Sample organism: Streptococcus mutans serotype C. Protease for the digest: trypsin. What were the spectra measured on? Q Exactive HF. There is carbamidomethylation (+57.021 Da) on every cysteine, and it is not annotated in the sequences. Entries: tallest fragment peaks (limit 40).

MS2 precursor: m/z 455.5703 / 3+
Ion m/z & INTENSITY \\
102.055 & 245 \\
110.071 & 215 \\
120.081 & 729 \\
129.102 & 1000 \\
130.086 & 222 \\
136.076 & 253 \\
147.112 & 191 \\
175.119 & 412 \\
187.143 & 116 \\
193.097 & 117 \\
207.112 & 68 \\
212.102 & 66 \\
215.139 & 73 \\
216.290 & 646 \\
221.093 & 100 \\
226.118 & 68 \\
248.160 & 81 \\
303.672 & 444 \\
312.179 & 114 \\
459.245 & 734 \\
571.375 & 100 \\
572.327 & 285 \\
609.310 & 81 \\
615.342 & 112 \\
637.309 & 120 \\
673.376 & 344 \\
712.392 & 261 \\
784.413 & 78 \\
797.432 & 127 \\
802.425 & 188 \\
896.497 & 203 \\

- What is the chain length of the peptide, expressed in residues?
  It contains 11 residues.

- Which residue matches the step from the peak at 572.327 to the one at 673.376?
  The gap is 101.049, which matches threonine (T), residue mass 101.048.

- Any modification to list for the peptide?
  None to report.

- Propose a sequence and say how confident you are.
  DKGYVETLFHR
Confidence in the match: almost certain, 98%

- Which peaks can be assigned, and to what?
  102.06: imm. E | 110.07: imm. H | 120.08: imm. F | 136.08: imm. Y | 175.12: y1 | 187.14: internal TL-CO | 193.10: internal GY-CO | 215.14: internal TL | 221.09: internal GY | 226.12: b2-H2O | 312.18: y2 | 459.25: y3 | 572.33: y4 | 673.38: y5 | 784.41: y6-H2O | 802.43: y6

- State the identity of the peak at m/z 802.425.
  Ion y6 is the peak at m/z 802.425: the last 6 residues (ETLFHR), charge 1+.

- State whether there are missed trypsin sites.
  1, namely after K2.

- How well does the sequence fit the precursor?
  m/z calculated: 455.5701. Resulting error: +0.5 ppm.

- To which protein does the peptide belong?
  DNA polymerase I (polA, A0AAX1K1A8), residues 761 to 771.